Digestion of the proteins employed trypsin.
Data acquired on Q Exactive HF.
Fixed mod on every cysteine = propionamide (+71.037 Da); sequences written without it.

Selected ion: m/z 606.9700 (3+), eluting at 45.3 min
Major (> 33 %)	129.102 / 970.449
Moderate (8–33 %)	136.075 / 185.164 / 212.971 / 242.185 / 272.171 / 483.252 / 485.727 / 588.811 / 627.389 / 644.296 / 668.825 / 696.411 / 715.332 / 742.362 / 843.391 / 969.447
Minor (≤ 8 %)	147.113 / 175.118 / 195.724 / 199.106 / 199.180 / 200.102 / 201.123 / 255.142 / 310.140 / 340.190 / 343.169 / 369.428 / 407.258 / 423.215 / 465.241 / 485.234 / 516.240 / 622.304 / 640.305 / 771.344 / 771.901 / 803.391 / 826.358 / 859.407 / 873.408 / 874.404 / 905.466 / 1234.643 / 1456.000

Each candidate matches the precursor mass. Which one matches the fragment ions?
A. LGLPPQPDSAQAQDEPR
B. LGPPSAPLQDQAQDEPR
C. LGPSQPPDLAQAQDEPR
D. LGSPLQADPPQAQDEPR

(C)

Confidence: secure, 99%
Fragment matches: y(6) (715.332); y(2) (272.171); y(5) (644.296); y(12)^2 (668.825); y(7) (843.391); b(5) (483.252); y(7)-NH3 (826.358); b(9) (905.466); y(4) (516.240); int. PPD (310.140); b(5)-H2O (465.241); y(1) (175.118); y(2)-NH3 (255.142)